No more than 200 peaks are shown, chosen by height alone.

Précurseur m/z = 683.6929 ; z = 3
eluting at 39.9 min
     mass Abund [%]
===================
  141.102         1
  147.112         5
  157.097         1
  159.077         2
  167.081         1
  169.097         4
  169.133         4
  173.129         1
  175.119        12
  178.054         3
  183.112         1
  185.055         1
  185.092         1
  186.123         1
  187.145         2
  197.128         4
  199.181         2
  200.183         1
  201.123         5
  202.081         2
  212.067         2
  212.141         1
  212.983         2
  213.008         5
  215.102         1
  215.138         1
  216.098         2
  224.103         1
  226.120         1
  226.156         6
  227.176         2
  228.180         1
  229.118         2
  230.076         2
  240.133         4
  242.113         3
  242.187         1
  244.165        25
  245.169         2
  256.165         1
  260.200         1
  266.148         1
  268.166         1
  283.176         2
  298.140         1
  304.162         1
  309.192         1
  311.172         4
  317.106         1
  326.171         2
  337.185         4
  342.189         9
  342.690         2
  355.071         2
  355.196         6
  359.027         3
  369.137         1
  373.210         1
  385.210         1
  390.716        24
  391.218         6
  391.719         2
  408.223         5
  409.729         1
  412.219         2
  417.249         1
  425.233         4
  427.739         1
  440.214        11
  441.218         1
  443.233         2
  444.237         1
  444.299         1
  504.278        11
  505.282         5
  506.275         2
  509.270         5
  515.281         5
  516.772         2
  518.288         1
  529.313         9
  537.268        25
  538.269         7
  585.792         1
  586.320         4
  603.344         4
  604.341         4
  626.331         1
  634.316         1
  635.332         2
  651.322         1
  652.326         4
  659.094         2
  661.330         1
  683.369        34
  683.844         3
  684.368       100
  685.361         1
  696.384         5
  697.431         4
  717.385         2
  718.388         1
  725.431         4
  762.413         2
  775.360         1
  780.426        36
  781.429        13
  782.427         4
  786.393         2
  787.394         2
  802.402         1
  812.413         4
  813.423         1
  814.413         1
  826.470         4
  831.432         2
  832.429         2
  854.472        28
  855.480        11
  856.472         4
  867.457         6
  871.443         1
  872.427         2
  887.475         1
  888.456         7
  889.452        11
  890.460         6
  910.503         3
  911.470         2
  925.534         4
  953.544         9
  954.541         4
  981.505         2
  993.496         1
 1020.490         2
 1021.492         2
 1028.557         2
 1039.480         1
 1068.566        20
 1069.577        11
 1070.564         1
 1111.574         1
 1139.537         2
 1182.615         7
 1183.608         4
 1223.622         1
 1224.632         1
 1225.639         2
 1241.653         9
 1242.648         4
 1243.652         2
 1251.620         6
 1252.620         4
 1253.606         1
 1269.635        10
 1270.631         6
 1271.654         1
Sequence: GTTLRPVEVDNSPPAAAEPK, probability 0.99
Elemental formula: C88H145N25O31; Calculated monoisotopic mass: 2048.0538 Da; Precursor mass error: +1.5 ppm; Intensity explained: 55%; Bonds covered: 14 of 19; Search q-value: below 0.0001; Protein: Neural Wiskott-Aldrich syndrome protein (DPMN_016775, A0A9D4S7H5); Protein positions: 443-462; Protein's organism: Dreissena polymorpha; Observed mass: 2048.057 Da; Residues whose order the peaks leave open: G1-T2, T3-L4, P6-V7, A16-E18
Peaks accounted for: y1 = 147.11, y2 = 244.17, y5 = 515.28, y6 = 586.32, y7(2+) = 342.19, y8 = 780.43, y8(2+) = 390.72, y9 = 867.46, y10 = 981.51, b2 = 159.08, b4 = 373.21, b5 = 529.31, b7 = 725.43, b8 = 854.47, b8(2+) = 427.74, b9 = 953.54, b10 = 1068.57, b11 = 1182.62, b12 = 1269.64, b12(2+) = 635.33, y2-H2O = 226.16, y8-H2O = 762.41, y9-H2O(2+) = 425.23, b3-H2O = 242.11, b4-H2O = 355.20, b12-H2O = 1251.62, a7 = 697.43, a12 = 1241.65, int. PA-CO = 141.10, int. SP-CO = 157.10, int. SP-H2O = 167.08, int. PA = 169.10, int. PV-CO = 169.13, int. SP = 185.09, int. TL-CO = 187.15, int. PV = 197.13, int. VE-CO = 201.12, int. NS = 202.08, int. VD = 215.10, int. TL = 215.14, int. VE = 229.12, int. DN = 230.08, int. PAA = 240.13, int. PPA = 266.15, int. AEP = 298.14, int. PAAA = 311.17, int. PVE = 326.17, int. PPAA = 337.19, int. PPAAA = 408.22, int. PAAAE = 440.21, int. PPAAAE = 537.27, y2 13C = 245.17, y7(2+) 13C = 342.69, y8(2+) 13C = 391.22, y8(2+) 13C2 = 391.72, int. PAAAE 13C = 441.22, int. PPAAAE 13C = 538.27, y8 13C = 781.43, y8 13C2 = 782.43, b8 13C = 855.48, b9 13C = 954.54, b10 13C = 1069.58, a12 13C = 1242.65, a12 13C2 = 1243.65, b12-H2O 13C = 1252.62, b12 13C = 1270.63

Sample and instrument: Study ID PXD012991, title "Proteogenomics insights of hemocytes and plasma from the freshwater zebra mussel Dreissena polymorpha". This sample is of Dreissena polymorpha origin. Digestion: trypsin. Data acquired on Q Exactive.